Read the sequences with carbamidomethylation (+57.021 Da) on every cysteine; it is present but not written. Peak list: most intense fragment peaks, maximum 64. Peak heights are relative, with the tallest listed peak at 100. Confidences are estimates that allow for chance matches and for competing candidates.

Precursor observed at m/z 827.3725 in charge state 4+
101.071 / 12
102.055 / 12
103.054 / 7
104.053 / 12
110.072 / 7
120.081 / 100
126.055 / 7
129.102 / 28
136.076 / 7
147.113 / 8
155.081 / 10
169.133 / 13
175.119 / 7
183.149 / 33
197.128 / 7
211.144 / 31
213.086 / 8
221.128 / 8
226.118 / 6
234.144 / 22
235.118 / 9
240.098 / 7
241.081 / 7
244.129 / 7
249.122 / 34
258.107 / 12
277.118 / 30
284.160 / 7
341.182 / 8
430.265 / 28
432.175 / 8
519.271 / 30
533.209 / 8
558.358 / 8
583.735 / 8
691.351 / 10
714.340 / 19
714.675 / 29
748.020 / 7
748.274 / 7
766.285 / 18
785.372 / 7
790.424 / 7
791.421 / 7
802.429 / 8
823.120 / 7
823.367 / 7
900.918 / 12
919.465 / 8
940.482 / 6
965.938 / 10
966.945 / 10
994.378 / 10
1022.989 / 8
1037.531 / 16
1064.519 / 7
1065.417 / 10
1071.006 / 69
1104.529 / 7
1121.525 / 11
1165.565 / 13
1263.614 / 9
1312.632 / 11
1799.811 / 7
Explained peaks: 147.113: y1; 234.144: y2; 430.265: y4; 558.358: y5; 802.429: y7; 1064.519: y9; 1165.565: y10; 1312.632: y11; 785.372: y13²⁺; 1799.811: y15; 965.938: y16²⁺; 1071.006: y18²⁺; 714.340: y18³⁺; 1121.525: y19²⁺; 748.020: y19³⁺; 277.118: b2; 766.285: b7; 994.378: b9; 1065.417: b10; 129.102: y1-H2O; 748.274: b7-H2O; 249.122: a2; 823.120: precursor-NH3⁴⁺; 155.081: int(GP); 169.133: int(PV-CO); 183.149: int(PL-CO); 197.128: int(PV); 211.144: int(PL); 240.098: int(EQ-H2O); 244.129: int(DK); 258.107: int(EQ); 284.160: int(PVS); 341.182: int(DKP); 101.071: immonium Q; 102.055: immonium E; 104.053: immonium M; 120.081: immonium F; 714.675: y18³⁺ 13C; 823.367: precursor-NH3⁴⁺ 13C
Shortlist:
#1 FEETSDGPMATPLMTEQEFTFDEDKPVSK, near certain
Molecular formula: C144H216N32O53S2
Calculated mass: 3305.4632 Da
Error: -0.7 ppm
Share of listed intensity explained: 75%
Cleavages seen: 16 of 28
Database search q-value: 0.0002
Protein match: Bm5950, isoform a (Bm5950, A0A0J9XPZ5)
Residues: 390-418
Organism: Brugia malayi
Precursor neutral mass: 3305.461 Da
Stretches of unproven order: F1-E2, E3-G7, P8-M9, P12-L13, T15-E16, Q17-E18, F21-D22, E23-D24, P26-V27

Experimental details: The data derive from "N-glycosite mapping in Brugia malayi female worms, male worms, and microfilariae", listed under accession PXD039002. The sample was obtained from Brugia malayi. Protease: trypsin. Spectra from Q Exactive.